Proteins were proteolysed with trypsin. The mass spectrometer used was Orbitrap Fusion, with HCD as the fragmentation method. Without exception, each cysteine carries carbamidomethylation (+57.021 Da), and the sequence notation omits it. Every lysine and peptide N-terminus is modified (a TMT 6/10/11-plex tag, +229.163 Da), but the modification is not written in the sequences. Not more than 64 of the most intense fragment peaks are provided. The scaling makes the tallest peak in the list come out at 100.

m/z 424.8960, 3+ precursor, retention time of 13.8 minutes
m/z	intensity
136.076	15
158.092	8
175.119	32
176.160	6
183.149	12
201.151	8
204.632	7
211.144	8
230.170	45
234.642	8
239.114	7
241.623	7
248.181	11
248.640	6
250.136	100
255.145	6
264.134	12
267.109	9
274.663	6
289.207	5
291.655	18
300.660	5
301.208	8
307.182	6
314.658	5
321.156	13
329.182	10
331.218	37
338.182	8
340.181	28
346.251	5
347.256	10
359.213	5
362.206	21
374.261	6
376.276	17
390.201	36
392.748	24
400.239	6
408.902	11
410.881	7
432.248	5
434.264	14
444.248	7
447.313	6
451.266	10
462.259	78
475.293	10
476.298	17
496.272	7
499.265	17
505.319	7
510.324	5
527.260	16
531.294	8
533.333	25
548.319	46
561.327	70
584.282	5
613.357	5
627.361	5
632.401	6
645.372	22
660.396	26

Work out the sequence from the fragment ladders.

The precursor sits at m/z 424.8960 with charge 3+, so the neutral mass is 1271.666 Da.

The y series is read from the C-terminus and starts from water plus a proton (19.018):
y1 175.119: +156.101 = R
y2 338.182: +163.063 = Y
y3 451.266: +113.084 = L/I
y4 548.319: +97.053 = P
y5 645.372: +97.053 = P
MH+ - last y ion: 627.30 = unidentified residues

b series, read from the N-terminus, starting from a proton (1.007):
b1 390.201: +389.194 = C(+57.02) with the terminal +229.16
b2 527.260: +137.059 = H

Across the two ladders, b 527.260 to the complement of y 645.372: 101.05 = T

This spectrum was matched to CHTPPLYR, which has a computed mass of 1271.665 Da. These steps cannot tell L from I.

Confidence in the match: high
Peaks accounted for:
175.119 → y1 +R
338.182 → y2 +Y
451.266 → y3 +L
548.319 → y4 +P
274.663 → y4^2
645.372 → y5 +P
390.201 → b1 +C
527.260 → b2 +H
264.134 → b2^2
314.658 → b3^2 +T
158.092 → y1-NH3
321.156 → y2-NH3
531.294 → y4-NH3
362.206 → a1
499.265 → a2
136.076 → imm(Y)
230.170 → cleaved tag